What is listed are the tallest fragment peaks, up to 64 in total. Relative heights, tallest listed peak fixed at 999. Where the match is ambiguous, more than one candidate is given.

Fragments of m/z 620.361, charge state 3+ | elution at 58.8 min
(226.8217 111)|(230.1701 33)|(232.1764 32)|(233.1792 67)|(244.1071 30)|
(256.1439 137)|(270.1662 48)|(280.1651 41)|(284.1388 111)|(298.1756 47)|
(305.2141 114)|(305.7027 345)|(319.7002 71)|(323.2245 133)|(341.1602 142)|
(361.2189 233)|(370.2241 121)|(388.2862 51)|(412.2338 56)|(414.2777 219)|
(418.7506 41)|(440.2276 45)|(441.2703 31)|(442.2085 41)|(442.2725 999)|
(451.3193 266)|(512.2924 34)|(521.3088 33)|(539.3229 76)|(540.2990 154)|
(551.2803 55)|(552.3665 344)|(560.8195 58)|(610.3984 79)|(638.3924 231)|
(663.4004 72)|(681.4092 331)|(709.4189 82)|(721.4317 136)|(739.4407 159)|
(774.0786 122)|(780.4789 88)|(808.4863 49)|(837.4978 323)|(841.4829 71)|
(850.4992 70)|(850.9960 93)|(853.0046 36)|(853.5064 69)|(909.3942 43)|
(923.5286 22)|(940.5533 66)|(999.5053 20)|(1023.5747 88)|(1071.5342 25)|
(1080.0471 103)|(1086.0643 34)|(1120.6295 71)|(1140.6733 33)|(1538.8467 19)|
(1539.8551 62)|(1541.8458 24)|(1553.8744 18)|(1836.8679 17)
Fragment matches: 244.1071 int. WG, 256.1439 int. PW-CO, 270.1662 b2++, 280.1651 int. PVT-H2O, 284.1388 int. PW, 298.1756 int. PVT, 305.2141 tag ion, 319.7002 b3++, 341.1602 int. PWG, 361.2189 b4-H2O++, 370.2241 b4++, 414.2777 a1+, 418.7506 b5++, 440.2276 int. PWGV, 442.2085 int. TPWG, 442.2725 b1+, 451.3193 y1+, 512.2924 y6++, 539.3229 b2+, 540.2990 b7++, 552.3665 y2+, 560.8195 y7++, 610.3984 a3+, 638.3924 b3+, 663.4004 y3-H2O+, 681.4092 y3+, 721.4317 b4-H2O+, 739.4407 b4+, 780.4789 y4+, 837.4978 y5+, 1023.5747 y6+, 1120.6295 y7+
Match: [TMTpro]-HPVTPWGVQ[Deamidated]TK[TMTpro] - confident
Elemental formula: C74[13C]14H137N17[15N]4O22 | Calculated mass: 1858.0598 Da | Cleavages seen: 10 of 10 | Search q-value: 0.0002 | Order not fixed by the main ion series: none

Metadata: Protease: trypsin. The mass spectrometer was Orbitrap Fusion Lumos.